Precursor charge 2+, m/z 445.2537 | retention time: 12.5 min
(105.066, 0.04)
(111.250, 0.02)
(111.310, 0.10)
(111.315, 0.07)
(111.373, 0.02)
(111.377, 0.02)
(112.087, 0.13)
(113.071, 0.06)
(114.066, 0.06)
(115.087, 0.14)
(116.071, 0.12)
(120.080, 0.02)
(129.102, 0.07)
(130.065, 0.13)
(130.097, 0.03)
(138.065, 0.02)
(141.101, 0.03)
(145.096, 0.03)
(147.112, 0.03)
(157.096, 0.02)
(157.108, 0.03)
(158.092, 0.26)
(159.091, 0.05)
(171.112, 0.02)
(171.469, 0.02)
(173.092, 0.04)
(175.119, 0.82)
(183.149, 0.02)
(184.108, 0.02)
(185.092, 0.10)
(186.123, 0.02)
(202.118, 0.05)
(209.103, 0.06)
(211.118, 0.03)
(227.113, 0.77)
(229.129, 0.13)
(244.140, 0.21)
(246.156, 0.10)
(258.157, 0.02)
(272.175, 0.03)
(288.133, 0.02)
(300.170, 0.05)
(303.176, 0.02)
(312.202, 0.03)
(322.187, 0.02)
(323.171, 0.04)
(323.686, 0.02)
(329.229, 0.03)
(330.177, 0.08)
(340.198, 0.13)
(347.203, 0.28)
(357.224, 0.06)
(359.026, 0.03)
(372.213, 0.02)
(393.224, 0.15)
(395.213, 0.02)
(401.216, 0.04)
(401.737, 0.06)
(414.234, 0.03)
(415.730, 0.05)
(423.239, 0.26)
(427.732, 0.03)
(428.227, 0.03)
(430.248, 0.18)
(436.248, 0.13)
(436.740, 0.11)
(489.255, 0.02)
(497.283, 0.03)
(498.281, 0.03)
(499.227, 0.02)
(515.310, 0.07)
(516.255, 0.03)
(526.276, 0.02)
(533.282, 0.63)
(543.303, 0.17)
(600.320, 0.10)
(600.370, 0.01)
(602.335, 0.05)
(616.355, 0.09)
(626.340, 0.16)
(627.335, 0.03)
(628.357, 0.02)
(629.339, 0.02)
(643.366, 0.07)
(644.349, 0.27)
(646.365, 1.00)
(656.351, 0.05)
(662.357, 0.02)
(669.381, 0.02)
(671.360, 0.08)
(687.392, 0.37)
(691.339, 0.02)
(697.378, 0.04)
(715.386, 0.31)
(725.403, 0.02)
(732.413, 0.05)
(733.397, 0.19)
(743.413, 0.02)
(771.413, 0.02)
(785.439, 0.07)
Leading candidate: SRLWTAR - confident
Modified residues: none
Theoretical neutral mass: 888.4930 Da
Error: -0.2 ppm
Cleavages seen: 6 of 6
Source protein: Probable D-lactate dehydrogenase, mitochondrial (LDHD, Q86WU2)
Location: 364-370
Observed mass: 888.493 Da
Order taken from the database: none
Interpreted peaks:
175.119,y1 +R
246.156,y2 +A
347.203,y3 +T
533.282,y4 +W
646.365,y5 +L
323.686,y5 2+
401.737,y6 2+ +R
244.140,b2 +SR
357.224,b3 +L
543.303,b4 +W
644.349,b5 +T
715.386,b6 +A
157.108,y1-H2O
158.092,y1-NH3
229.129,y2-NH3
330.177,y3-NH3
516.255,y4-NH3
628.357,y5-H2O
629.339,y5-NH3
785.439,y6-NH3
393.224,y6-NH3 2+
227.113,b2-NH3
340.198,b3-NH3
526.276,b4-NH3
626.340,b5-H2O
697.378,b6-H2O
329.229,a3
515.310,a4
616.355,a5
687.392,a6
436.248,parent-H2O 2+
436.740,parent-NH3 2+
145.096,internal-TA-CO
173.092,internal-TA
272.175,internal-LW-CO
288.133,internal-WT
300.170,internal-LW
401.216,internal-LWT
112.087,R-NH3 immonium
159.091,W immonium

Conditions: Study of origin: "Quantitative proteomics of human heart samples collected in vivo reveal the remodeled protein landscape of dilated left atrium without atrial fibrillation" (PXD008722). The sample analysed here came from Homo sapiens. Recorded for this sample: material: right atrium biopsy; clinical group: mitral valve regurgitation; fraction: 8. The protein sample was treated with trypsin for digestion. MS instrument: Q Exactive | fragmentation: HCD.